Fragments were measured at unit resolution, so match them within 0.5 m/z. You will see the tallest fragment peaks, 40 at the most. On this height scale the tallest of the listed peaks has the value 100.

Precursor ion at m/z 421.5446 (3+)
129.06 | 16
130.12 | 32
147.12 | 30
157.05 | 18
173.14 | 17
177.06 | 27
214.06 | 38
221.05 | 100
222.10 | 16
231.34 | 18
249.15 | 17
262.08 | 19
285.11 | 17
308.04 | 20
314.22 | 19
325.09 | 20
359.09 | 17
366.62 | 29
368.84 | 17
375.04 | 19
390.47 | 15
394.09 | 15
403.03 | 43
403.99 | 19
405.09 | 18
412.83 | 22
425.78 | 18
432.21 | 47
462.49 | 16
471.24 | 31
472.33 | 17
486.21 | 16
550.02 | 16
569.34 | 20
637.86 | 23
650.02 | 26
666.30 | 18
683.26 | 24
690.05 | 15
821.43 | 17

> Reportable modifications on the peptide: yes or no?
Yes: oxidation on M3.

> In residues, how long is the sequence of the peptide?
Peptide length = 11 residues.

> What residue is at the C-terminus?
K, that is, lysine.

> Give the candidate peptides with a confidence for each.
#1 TFM[+15.9949]ALNHGLDK (99%)

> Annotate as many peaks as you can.
129.06: y_1-H2O, 147.12: y_1, 221.05: a_2, 249.15: b_2, 262.08: y_2, 285.11: y_5++, 375.04: y_3, 432.21: y_4, 569.34: y_5, 666.30: y_6-NH3 or a_6, 683.26: y_6

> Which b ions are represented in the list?
b2.